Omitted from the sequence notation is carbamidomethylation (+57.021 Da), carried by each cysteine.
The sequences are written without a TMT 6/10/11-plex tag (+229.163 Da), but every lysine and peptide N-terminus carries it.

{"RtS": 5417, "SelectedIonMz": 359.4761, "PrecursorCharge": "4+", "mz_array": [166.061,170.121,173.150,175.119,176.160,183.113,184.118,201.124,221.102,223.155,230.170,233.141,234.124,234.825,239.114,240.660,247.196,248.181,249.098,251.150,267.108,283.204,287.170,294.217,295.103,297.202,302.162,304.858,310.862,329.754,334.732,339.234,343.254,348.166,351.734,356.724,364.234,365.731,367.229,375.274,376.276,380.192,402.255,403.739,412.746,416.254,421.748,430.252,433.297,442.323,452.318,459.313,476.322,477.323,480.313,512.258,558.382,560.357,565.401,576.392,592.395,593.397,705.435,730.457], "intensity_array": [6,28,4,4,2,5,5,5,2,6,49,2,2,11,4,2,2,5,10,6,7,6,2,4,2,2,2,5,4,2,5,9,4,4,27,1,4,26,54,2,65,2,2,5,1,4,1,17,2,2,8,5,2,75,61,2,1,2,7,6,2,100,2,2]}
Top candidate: HLIHEVTK (secure, 99%)
PTMs: only the fixed ones | Precursor mass error: -0.5 ppm | Share of listed intensity explained: 78% | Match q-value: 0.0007 | Neutral mass: 1433.875 Da | Peptide ends: one end was not made by the enzyme | Residues the ladder does not order: none
Peak annotations: 183.11 [int VT-H2O], 184.12 [b1++], 201.12 [int VT], 223.16 [int IH-CO], 230.17 [whole tag], 239.11 [int HE-CO], 240.66 [b2++], 249.10 [int HE-H2O], 251.15 [int IH], 267.11 [int HE], 287.17 [b5+++], 297.20 [b3++], 339.23 [a1], 356.72 [b4-H2O++], 364.23 [int LIH], 365.73 [b4++], 367.23 [b1], 376.28 [y1], 380.19 [int IHE], 412.75 [y5-H2O++], 421.75 [y5++], 430.25 [b5++], 452.32 [a2], 459.31 [y2-H2O], 477.32 [y2], 480.31 [b2], 558.38 [y3-H2O], 565.40 [a3], 576.39 [y3], 593.40 [b3], 705.44 [y4], 730.46 [b4]

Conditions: Biological source: Homo sapiens. Conditions of this sample: material: lung tissue; clinical group: never-smoker lung adenocarcinoma without EGFR or ALK alteration; extract: tryptic peptides, high-pH reversed-phase fraction, global proteome; fraction: 7. Digestion enzyme: trypsin. Data were collected with HCD fragmentation on Q Exactive.